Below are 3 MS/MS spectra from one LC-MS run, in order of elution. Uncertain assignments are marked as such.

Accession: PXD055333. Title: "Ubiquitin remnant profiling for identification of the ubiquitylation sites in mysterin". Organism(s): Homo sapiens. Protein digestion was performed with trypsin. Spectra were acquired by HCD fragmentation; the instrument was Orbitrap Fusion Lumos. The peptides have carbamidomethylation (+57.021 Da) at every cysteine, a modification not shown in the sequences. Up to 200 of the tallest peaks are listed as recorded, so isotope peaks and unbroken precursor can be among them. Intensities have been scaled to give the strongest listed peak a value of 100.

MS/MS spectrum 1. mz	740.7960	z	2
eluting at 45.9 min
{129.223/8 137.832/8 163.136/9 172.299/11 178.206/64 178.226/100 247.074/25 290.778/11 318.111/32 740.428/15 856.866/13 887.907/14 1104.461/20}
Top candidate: MDAFMHEK(+114.04)NED
Certainty: 90%
Modified residues: a diglycine remnant of ubiquitin on K8
Share of listed intensity explained: 24%
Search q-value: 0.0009
Protein: Deoxyhypusine synthase (DHPS, P49366)
Precursor neutral mass: 1479.577 Da
Annotation:
* 247.074 = b2
* 318.111 = b3
* 1104.461 = b8

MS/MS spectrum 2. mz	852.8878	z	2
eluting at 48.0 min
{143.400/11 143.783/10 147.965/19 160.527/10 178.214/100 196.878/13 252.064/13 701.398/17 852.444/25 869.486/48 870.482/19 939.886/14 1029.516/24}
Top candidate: (+42.01)-SGDTCLCPASGAK(+114.04)PK
Certainty: 45%
Also possible: (+42.01)-SGDTCLCPASGAKPK(+114.04) [15%]
Precursor neutral mass: 1703.761 Da
Annotation, taking the likeliest candidate:
* 701.398 = y6
* 869.486 = y8
* 870.482 = y8 isotope
* 1029.516 = y9

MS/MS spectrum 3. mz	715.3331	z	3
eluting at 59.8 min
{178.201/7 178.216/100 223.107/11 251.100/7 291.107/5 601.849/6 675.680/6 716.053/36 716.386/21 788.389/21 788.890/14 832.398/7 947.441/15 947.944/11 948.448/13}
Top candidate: YSSSGSPANSFHFK(+114.04)EAWK
Certainty: 55%
Precursor neutral mass: 2142.977 Da
Annotation:
* 223.107 = a2
* 251.100 = b2
* 788.389 = y12^2+
* 788.890 = y12^2+ isotope
* 947.441 = y16^2+
* 947.944 = y16^2+ isotope
* 948.448 = y16^2+ 2nd isotope